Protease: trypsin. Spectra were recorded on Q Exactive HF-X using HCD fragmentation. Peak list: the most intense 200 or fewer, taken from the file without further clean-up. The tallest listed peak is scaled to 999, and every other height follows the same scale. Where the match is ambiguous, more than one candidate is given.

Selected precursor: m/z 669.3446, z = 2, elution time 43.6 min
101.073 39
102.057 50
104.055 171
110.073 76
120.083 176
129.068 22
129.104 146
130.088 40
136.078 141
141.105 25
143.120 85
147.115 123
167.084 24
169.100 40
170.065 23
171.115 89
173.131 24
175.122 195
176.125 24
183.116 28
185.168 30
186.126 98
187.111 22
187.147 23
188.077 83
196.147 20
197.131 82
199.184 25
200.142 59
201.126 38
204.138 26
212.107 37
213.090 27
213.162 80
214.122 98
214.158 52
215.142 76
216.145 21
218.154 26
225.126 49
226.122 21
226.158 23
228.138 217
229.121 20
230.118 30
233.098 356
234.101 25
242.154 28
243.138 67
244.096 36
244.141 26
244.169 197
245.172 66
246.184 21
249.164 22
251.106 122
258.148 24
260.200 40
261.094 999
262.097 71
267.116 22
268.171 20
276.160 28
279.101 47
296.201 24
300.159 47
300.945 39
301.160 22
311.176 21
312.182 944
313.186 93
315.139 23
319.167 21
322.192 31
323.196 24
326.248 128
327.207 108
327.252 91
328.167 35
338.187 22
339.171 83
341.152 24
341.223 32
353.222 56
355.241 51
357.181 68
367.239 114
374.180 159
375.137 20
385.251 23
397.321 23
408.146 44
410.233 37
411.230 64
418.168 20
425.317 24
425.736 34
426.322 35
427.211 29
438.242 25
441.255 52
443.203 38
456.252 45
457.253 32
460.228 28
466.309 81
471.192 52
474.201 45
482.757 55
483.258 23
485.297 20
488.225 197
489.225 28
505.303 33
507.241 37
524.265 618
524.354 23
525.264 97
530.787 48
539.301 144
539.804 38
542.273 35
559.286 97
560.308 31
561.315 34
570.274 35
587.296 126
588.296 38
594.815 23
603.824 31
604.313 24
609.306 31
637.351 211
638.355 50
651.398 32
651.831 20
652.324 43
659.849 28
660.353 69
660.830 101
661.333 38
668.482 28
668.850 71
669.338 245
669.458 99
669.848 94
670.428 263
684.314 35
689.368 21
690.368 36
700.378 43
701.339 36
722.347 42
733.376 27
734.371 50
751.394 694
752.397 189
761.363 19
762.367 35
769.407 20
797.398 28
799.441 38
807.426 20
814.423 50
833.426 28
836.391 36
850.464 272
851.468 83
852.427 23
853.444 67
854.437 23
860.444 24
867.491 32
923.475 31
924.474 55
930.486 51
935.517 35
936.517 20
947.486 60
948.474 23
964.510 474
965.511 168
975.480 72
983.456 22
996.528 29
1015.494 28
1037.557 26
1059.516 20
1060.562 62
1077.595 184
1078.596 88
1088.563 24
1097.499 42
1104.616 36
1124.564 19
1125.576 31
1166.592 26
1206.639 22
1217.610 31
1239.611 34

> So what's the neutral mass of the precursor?
The m/z less the proton mass (1.00728), all multiplied by 2, is 1336.675 Da.

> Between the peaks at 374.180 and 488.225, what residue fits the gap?
The step is 114.045; asparagine (N) has residue mass 114.043 and matches it.

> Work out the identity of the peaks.
175.12: y1 +R | 312.18: y2 +H | 427.21: y3 +D | 524.27: y4 +P | 637.35: y5 +L | 751.39: y6 +N | 850.46: y7 +V | 425.74: y7^2 | 964.51: y8 +N | 482.76: y8^2 | 1077.60: y9 +I | 539.30: y9^2 | 1206.64: y10 +E | 603.82: y10^2 | 261.09: b2 +ME | 374.18: b3 +I | 488.23: b4 +N | 587.30: b5 +V | 701.34: b6 +N | 814.42: b7 +L | 507.24: y4-NH3 | 734.37: y6-NH3 | 947.49: y8-NH3 | 1060.56: y9-NH3 | 530.79: y9-NH3^2 | 594.82: y10-H2O^2 | 684.31: b6-NH3 | 797.40: b7-NH3 | 233.10: a2 | 460.23: a4 | 660.83: p-NH3^2 | 186.13: internal NV-CO | 200.14: internal IN-CO | 213.09: internal PD | 214.12: internal NV | 215.14: internal EI-CO | 225.13: internal EI-H2O | 228.14: internal IN | 243.14: internal EI | 327.21: internal INV | 328.17: internal NVN | 339.17: internal EIN-H2O | 357.18: internal EIN | 441.26: internal INVN | 456.25: internal EINV | 102.06: E immonium | 104.06: M immonium | 110.07: H immonium | 176.13: y1+i | 216.15: internal EI-CO+i | 234.10: a2+i | 244.14: internal EI+i | 262.10: b2+i | 313.19: y2+i | 483.26: y8^2+i | 489.23: b4+i | 525.26: y4+i | 539.80: y9^2+i | 588.30: b5+i | 638.36: y5+i | 661.33: p-NH3^2+i | 752.40: y6+i | 851.47: y7+i | 965.51: y8+i | 1078.60: y9+i

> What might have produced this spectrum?
MEINVNLPDHR, probability 99%

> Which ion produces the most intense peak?
Identity of m/z 261.094: b2 - the first 2 residues (ME), charge 1+.